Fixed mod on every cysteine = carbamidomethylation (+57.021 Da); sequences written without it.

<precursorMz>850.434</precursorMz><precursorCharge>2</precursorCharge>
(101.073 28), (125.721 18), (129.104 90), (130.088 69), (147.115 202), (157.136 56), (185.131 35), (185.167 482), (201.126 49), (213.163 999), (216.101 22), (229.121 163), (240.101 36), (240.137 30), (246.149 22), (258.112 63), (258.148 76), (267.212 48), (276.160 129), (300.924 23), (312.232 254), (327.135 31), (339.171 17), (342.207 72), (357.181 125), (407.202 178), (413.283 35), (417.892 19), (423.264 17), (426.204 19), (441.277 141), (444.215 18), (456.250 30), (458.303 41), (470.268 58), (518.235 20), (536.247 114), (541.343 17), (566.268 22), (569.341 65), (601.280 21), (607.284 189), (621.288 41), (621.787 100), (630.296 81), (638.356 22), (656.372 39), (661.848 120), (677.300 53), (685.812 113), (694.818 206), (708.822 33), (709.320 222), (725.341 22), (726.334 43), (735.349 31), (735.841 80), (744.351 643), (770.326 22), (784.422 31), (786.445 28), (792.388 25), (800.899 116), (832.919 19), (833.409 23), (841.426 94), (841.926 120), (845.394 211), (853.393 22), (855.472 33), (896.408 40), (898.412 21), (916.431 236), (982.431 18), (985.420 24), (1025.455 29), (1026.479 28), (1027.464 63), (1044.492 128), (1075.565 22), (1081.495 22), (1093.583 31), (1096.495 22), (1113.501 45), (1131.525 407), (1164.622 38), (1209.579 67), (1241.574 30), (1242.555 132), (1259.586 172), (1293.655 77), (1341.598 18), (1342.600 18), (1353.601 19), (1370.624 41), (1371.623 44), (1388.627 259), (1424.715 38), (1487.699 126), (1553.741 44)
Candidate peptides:
1. VLVEQSQATHAEMEK 99%
Intensity explained: 85%
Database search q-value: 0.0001
Peaks accounted for: 147.115 = y1, 276.160 = y2, 407.202 = y3, 536.247 = y4, 607.284 = y5, 845.394 = y7, 916.431 = y8, 1044.492 = y9, 1131.525 = y10, 566.268 = y10^2+, 1259.586 = y11, 630.296 = y11^2+, 1388.627 = y12, 694.818 = y12^2+, 1487.699 = y13, 744.351 = y13^2+, 800.899 = y14^2+, 213.163 = b2, 312.232 = b3, 441.277 = b4, 569.341 = b5, 656.372 = b6, 855.472 = b8, 1093.583 = b10, 1164.622 = b11, 1293.655 = b12, 1424.715 = b13, 1553.741 = b14, 129.104 = y1-H2O, 130.088 = y1-NH3, 258.148 = y2-H2O, 518.235 = y4-H2O, 726.334 = y6-H2O, 898.412 = y8-H2O, 1026.479 = y9-H2O, 1027.464 = y9-NH3, 1241.574 = y11-H2O, 1242.555 = y11-NH3, 621.288 = y11-H2O^2+, 621.787 = y11-NH3^2+, 1370.624 = y12-H2O, 685.812 = y12-H2O^2+, 735.349 = y13-H2O^2+, 735.841 = y13-NH3^2+, 792.388 = y14-NH3^2+, 423.264 = b4-H2O, 638.356 = b6-H2O, 1075.565 = b10-H2O, 185.167 = a2, 413.283 = a4, 541.343 = a5, 841.426 = parent-H2O^2+, 841.926 = parent-NH3^2+, 201.126 = internal VE-CO, 216.101 = internal QS, 229.121 = internal VE, 240.101 = internal EQ-H2O, 258.112 = internal EQ, 339.171 = internal VEQ-H2O, 342.207 = internal LVE, 357.181 = internal VEQ, 444.215 = internal VEQS, 470.268 = internal LVEQ, 101.073 = immonium Q, 1371.623 = y12-H2O M+1

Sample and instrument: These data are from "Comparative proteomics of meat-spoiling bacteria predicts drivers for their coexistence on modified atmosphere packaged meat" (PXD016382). Recorded for this sample: material: bacterial cells; medium: meat simulation medium; time: exponential growth phase. Proteins were cut into peptides with trypsin. Run on Q Exactive HF-X, fragmented with HCD.